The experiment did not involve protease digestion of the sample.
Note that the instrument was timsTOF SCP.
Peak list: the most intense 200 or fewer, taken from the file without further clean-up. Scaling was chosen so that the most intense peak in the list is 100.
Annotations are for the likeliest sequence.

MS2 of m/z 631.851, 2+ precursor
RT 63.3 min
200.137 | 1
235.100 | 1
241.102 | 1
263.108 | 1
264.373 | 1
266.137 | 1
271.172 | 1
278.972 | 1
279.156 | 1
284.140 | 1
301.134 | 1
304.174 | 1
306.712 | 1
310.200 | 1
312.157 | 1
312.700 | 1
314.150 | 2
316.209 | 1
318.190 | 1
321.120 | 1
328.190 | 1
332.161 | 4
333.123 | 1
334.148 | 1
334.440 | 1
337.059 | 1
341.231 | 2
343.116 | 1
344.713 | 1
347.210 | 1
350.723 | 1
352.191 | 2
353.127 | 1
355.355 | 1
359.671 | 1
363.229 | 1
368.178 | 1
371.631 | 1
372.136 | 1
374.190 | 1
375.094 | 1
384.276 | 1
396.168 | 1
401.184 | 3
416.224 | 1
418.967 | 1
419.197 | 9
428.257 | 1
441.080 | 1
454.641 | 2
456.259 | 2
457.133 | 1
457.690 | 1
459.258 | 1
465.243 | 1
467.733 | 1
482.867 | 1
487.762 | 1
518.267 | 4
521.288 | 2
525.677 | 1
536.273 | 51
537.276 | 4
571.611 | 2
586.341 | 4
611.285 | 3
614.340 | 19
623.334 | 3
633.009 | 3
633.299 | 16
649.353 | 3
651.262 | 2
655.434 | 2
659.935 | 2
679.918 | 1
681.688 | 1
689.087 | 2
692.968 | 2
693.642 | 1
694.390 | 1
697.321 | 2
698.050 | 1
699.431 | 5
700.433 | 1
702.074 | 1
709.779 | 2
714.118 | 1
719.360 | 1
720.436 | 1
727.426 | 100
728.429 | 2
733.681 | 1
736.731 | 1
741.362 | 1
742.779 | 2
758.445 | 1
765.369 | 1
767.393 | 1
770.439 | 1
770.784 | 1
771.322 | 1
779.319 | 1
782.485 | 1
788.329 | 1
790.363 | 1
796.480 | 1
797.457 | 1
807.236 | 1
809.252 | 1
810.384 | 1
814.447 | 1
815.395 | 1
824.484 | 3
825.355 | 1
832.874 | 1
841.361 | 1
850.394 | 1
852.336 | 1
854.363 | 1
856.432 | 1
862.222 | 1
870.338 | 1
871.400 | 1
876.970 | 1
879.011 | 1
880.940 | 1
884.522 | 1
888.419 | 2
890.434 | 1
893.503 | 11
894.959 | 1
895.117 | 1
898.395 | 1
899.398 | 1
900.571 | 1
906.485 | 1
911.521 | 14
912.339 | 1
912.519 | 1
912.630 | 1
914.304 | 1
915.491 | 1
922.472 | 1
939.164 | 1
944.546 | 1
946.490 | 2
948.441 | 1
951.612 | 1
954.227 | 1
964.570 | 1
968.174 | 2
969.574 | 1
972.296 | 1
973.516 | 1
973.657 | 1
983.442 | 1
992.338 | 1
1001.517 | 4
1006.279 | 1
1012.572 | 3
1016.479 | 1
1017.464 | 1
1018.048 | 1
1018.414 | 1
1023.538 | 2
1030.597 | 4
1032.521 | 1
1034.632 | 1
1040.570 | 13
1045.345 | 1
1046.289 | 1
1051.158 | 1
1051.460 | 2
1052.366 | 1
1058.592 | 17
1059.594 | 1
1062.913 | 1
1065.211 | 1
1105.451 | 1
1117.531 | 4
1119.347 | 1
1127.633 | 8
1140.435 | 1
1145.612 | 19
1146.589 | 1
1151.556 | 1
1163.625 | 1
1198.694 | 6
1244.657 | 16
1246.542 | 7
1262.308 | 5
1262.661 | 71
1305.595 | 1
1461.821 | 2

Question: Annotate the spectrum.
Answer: {"314.150": "internal PSF-H2O", "332.161": "internal PSF", "341.231": "b3", "352.191": "y3", "419.197": "internal PSFS", "428.257": "b4", "456.259": "b8++", "518.267": "y5-H2O", "521.288": "b9-NH3++", "536.273": "y5", "537.276": "y5 isotope", "586.341": "a5", "614.340": "b5", "623.334": "parent-NH3++", "649.353": "y6", "699.431": "a6", "700.433": "a6 isotope", "727.426": "b6", "728.429": "b6 isotope", "796.480": "a7", "824.484": "b7", "893.503": "b8-H2O", "911.521": "b8", "912.519": "b8 isotope", "922.472": "y8", "1030.597": "a9", "1040.570": "b9-H2O", "1058.592": "b9", "1059.594": "b9 isotope", "1127.633": "b10-H2O", "1145.612": "b10"}

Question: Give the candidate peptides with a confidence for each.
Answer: RIASWLPSFSV (0.99)

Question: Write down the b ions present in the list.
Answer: b3, b4, b5, b6, b7, b8, b9 and b10.

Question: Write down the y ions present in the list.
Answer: y3, y5, y6 and y8.

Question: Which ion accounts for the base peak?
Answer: You are looking at b6 at m/z 727.426, which corresponds to the first 6 residues (RIASWL), charge 1+.